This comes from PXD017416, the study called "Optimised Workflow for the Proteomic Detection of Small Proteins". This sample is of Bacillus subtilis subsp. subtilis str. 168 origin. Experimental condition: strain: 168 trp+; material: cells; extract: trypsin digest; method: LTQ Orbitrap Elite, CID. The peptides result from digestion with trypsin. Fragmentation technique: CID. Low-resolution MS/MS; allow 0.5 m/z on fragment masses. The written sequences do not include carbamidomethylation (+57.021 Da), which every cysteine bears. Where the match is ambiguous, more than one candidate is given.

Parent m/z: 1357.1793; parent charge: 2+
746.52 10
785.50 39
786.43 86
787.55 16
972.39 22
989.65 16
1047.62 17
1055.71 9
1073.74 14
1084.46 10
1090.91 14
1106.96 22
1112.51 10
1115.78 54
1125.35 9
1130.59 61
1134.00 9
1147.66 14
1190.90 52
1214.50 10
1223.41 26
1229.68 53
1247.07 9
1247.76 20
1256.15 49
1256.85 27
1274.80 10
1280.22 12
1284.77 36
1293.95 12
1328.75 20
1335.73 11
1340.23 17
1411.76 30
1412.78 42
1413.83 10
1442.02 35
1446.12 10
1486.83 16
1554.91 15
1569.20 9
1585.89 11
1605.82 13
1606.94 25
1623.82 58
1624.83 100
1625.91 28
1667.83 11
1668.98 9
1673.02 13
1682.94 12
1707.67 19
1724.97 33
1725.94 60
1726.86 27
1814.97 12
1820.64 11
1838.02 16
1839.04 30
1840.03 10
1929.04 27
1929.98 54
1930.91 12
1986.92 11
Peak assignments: {"785.50": "y7+", "1047.62": "y9+", "1411.76": "y12+", "1623.82": "y14+", "1724.97": "y15+", "1838.02": "y16+", "1328.75": "y23++", "989.65": "b9+", "1929.04": "b17+", "1605.82": "y14-H2O+", "1073.74": "b10-NH3+", "1284.77": "b12-H2O+", "1274.80": "y11+ or a12+"}
Putative peptide: GVITNPFFLTPDHQVFDAEHLMGK - probable
PTMs: none; Elemental formula: C125H185N31O35S; Calculated monoisotopic mass: 2712.3370 Da; Matched intensity: 21%; Bonds covered: 7 of 23; Protein: Inosine-5'-monophosphate dehydrogenase (guaB, P21879); Protein positions: 94-117; Species: Bacillus subtilis; Precursor neutral mass: 2712.344 Da; Residues whose order the peaks leave open: V2-F8, P11-D12, H13-V15, F16-D17, A18-K24